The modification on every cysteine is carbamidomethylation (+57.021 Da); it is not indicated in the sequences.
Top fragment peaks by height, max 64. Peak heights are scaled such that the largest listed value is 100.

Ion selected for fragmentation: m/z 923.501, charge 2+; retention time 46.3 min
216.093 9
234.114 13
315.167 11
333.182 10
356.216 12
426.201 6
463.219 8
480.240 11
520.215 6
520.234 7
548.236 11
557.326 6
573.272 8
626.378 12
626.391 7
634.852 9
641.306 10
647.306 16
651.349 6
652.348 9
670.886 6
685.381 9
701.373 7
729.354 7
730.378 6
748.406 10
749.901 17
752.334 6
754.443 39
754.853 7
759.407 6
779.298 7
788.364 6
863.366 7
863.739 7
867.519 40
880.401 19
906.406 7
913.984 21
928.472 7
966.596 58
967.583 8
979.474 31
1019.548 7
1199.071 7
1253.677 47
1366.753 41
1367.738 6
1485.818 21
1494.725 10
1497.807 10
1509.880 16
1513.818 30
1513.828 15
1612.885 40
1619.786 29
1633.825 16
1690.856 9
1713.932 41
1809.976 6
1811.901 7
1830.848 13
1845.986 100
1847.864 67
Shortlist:
* VLGDKIQLVGDDLFVTN (confidence 99%)
Modifications: none | Elemental formula: C83H136N20O27 | Calculated mass: 1844.9884 Da | Share of listed intensity explained: 54% | Protein: Enolase (eno, P0A6Q1) | Location: 307-323 | Taxon: Escherichia coli | Measured neutral mass: 1844.987 Da | Specificity: one end was not made by the enzyme | Residues the ladder does not order: V1-L2, G3-I6, G10-D12
Peaks accounted for:
ion	m/z
y3-H2O	315.17
y3	333.18
y4-NH3	463.22
y4	480.24
b6	626.39
b14-H2O^2	748.41
b7	754.44
y8-NH3	863.37
b8	867.52
y8	880.40
b9	966.60
y9	979.47
b12	1253.68
b13	1366.75
a14	1485.82
b14	1513.83
b15	1612.89
y15	1633.83
b16	1713.93
prec	1845.99

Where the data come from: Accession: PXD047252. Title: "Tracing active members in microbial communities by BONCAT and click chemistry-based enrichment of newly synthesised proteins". Organisms in this study: Saccharomyces cerevisiae and Escherichia coli str. K-12 substr. W3110. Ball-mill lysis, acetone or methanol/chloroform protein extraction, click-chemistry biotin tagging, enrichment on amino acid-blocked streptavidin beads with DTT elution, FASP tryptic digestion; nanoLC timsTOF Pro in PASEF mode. Sample conditions: extract: newly synthesised protein eluate (amino acid-blocked streptavidin beads). Peptides were produced with trypsin as the protease. Measurements were performed with Bruker Daltonics timsTOF series as the instrument.